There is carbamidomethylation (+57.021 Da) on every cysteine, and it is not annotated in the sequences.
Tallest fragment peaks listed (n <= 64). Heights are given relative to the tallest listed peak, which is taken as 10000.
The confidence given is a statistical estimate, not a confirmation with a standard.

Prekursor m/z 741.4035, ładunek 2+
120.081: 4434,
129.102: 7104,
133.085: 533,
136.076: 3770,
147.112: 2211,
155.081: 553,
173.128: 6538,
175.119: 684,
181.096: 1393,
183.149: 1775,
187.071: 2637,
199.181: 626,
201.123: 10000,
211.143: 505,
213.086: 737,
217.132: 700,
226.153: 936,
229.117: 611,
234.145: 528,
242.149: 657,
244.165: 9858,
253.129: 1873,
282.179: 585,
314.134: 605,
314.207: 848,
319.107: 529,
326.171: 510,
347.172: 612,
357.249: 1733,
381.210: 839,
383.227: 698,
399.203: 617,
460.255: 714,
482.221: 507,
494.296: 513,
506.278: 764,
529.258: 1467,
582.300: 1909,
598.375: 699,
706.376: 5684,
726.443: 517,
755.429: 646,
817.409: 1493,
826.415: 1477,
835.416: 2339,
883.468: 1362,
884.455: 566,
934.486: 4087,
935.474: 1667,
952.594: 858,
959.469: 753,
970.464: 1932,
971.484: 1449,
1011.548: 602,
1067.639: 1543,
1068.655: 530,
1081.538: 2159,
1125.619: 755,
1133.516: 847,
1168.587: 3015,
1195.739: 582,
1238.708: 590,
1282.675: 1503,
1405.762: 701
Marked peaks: y1 +K 147.112, y2 +S 234.145, y3 +F 381.210, y4 +L 494.296, y6 +PD 706.376, y7 +E 835.416, y8 +V 934.486, y10 +SF 1168.587, b2 +SL 201.123, b3 +L 314.207, y1-H2O 129.102, y7-H2O 817.409, b4-H2O 383.227, a2 173.128, internal PD 213.086, internal VE 229.117, internal VEP 326.171, F immonium 120.081
Top hit: SLLSFVEPDLFSK, probable
Precursor error: +7.5 ppm
Cleavages seen: 9 of 12
Protein: Chromodomain-helicase-DNA-binding protein 1-like (CHD1L, Q86WJ1)
Location: 215-227
Taxon: Homo sapiens
Precursor neutral mass: 1480.792 Da
Residues whose order the peaks leave open: S1-L2, S4-F5, P8-D9

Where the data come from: organism=Homo sapiens. Sample details: strain: K562; treatment: none (nuclear proteome); extract: nuclear extract, FASP digest; method: label-free, SAX fractionation; fraction: SAX pH 3. Fragmentation | HCD.